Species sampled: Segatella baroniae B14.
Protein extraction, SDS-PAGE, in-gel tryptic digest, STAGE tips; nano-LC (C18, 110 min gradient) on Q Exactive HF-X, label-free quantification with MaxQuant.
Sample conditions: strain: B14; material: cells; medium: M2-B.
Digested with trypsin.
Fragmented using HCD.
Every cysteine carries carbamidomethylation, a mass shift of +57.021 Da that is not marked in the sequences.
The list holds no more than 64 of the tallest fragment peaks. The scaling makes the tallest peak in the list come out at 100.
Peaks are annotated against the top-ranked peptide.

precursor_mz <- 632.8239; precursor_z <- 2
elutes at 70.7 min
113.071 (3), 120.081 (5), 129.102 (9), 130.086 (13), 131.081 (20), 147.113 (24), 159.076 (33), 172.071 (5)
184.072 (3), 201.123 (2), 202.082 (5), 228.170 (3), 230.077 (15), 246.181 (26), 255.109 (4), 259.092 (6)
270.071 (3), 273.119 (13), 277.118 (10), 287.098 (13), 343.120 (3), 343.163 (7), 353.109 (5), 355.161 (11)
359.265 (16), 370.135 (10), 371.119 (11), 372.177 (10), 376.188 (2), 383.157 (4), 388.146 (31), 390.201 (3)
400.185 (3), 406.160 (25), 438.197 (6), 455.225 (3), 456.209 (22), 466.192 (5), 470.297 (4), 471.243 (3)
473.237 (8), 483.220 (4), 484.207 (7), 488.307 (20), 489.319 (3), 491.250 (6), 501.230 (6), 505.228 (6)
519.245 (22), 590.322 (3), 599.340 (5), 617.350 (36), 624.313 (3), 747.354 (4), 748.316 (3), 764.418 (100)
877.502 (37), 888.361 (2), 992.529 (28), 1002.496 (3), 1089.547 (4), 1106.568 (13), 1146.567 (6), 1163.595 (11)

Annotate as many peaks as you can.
[(147.113, "y(1) +K"), (246.181, "y(2) +V"), (359.265, "y(3) +I"), (488.307, "y(4) +E"), (617.350, "y(5) +E"), (764.418, "y(6) +F"), (877.502, "y(7) +L"), (992.529, "y(8) +D"), (1106.568, "y(9) +N"), (1163.595, "y(10) +G"), (159.076, "b(2) +TG"), (273.119, "b(3) +N"), (388.146, "b(4) +D"), (501.230, "b(5) +L"), (129.102, "y(1)-H2O"), (130.086, "y(1)-NH3"), (228.170, "y(2)-H2O"), (470.297, "y(4)-H2O"), (599.340, "y(5)-H2O"), (1089.547, "y(9)-NH3"), (1146.567, "y(10)-NH3"), (255.109, "b(3)-H2O"), (370.135, "b(4)-H2O"), (371.119, "b(4)-NH3"), (483.220, "b(5)-H2O"), (484.207, "b(5)-NH3"), (131.081, "a(2)"), (473.237, "a(5)"), (624.313, "precursor-NH3^2+"), (172.071, "internal GN"), (202.082, "internal ND-CO"), (230.077, "internal ND"), (259.092, "internal EE"), (277.118, "internal FE"), (287.098, "internal GND"), (343.163, "internal NDL"), (372.177, "internal EEI"), (376.188, "internal DLF"), (390.201, "internal LFE"), (400.185, "internal GNDL"), (406.160, "internal FEE"), (471.243, "internal EEIV"), (505.228, "internal DLFE"), (519.245, "internal LFEE"), (120.081, "imm. F")]

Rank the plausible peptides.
{"TGNDLFEEIVK": "99%"}